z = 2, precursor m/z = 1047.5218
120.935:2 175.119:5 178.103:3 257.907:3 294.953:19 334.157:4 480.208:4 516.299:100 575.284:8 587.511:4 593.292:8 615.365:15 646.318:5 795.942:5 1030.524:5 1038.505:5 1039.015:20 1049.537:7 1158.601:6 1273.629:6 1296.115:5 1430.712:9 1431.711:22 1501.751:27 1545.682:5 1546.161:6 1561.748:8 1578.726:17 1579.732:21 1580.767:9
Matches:
1) ATGSYIAGTNGNSN(deam)GLVPMLR	0.70
2) ATGSYIAGTNGN(deam)SNGLVPMLR	0.15
3) ATGSYIAGTN(deam)GNSNGLVPMLR	0.05
Species: Homo sapiens
Ions assigned, assuming the first: 175.119 [y1], 480.208 [b5], 516.299 [y4], 575.284 [b6-18], 593.292 [b6], 615.365 [y5], 646.318 [b7-18], 1038.505 [precursor-18^2], 1039.015 [precursor-17^2], 1158.601 [y11], 1430.712 [y14], 1501.751 [y15], 1578.726 [b17], 1579.732 [b17+i]

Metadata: Organism(s): Homo sapiens. Enzyme: trypsin. MS/MS fragmentation: HCD.